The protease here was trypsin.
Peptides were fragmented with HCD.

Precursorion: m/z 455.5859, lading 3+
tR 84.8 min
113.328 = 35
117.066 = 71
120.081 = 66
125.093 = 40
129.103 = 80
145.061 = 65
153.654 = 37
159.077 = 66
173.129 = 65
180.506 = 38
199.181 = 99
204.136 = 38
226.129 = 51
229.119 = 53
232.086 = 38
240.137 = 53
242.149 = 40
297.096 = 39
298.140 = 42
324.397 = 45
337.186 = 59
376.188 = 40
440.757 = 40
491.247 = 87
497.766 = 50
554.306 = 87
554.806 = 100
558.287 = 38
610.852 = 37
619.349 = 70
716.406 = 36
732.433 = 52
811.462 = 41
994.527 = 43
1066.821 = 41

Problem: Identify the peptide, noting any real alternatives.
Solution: GSLLDFLKGETGK (prob. 0.99)

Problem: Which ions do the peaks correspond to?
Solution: {"554.806": "y10^2+i", "491.247": "y5", "554.306": "y10^2", "129.103": "y1-18", "117.066": "a2", "619.349": "y6", "120.081": "Imm-F", "145.061": "b2", "240.137": "b3-18", "732.433": "y7", "497.766": "y9^2", "994.527": "y9", "376.188": "internal-LDF", "204.136": "y2", "610.852": "y11^2"}

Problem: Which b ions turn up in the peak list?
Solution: b2.

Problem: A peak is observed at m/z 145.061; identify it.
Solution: The ion b2 gives the peak at m/z 145.061; it corresponds to the first 2 residues (GS), charge 1+.

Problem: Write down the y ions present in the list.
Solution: y2, y5, y6, y7, y9, y10 and y11.

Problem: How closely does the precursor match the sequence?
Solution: The calculated m/z comes out at 455.5855, for an error of +0.8 ppm.